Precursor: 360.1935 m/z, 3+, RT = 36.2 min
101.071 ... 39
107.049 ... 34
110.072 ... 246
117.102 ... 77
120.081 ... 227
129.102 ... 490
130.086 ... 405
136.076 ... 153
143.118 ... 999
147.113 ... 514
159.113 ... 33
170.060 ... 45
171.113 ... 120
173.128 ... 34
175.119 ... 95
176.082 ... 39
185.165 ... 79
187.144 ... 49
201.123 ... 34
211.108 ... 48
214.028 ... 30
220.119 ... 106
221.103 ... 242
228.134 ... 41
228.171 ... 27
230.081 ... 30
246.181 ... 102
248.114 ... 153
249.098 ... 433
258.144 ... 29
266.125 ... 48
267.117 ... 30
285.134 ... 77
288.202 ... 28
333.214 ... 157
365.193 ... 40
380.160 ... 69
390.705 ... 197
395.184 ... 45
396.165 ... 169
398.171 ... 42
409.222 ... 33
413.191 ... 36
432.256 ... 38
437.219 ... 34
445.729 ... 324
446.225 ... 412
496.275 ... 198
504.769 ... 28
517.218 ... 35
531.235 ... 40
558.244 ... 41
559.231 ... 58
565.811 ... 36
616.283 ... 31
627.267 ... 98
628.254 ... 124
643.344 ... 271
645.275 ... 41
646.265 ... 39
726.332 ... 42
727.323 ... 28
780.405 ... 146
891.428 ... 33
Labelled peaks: 147.113 = y1+ +K; 246.181 = y2+ +V; 333.214 = y3+ +S; 496.275 = y4+ +Y; 643.344 = y5+ +F; 780.405 = y6+ +H; 390.705 = y6++; 171.113 = b2+ +AV; 129.102 = y1-H2O+; 130.086 = y1-NH3+; 228.171 = y2-H2O+; 891.428 = y7-NH3+; 445.729 = y7-H2O++; 446.225 = y7-NH3++; 143.118 = a2+; 228.134 = int. VQ; 266.125 = int. QH; 285.134 = int. HF; 365.193 = int. VQH; 380.160 = int. FYS-H2O; 398.171 = int. FYS; 413.191 = int. QHF; 101.071 = imm Q; 110.072 = imm H; 120.081 = imm F; 136.076 = imm Y
Call: AVQHFYSVK
Probability: 99%
PTMs: none | Elemental formula: C51H75N13O13 | Theoretical neutral mass: 1077.5607 Da | Mass error: -1.9 ppm | Explained intensity: 67% | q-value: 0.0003 | Protein: Steroid hormone receptor ERR2 (Esrrb, Q61539) | Order taken from the database: A1-V2

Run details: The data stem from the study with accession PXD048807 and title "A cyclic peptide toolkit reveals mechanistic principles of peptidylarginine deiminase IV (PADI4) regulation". Organism: Mus musculus. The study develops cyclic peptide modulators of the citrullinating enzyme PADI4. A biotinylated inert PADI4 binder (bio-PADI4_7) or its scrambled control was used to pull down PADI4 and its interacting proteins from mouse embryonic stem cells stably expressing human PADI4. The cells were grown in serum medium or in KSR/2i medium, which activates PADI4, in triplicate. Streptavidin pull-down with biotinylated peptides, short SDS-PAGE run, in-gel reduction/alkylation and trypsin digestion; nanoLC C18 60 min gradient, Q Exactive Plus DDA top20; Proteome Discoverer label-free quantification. Recorded for this sample: strain: E14 mouse embryonic stem cells; material: cell lysate; genotype: stable expression of human PADI4; extract: cyclic peptide pull-down. Proteins were cut into peptides with trypsin. Fragmented using HCD.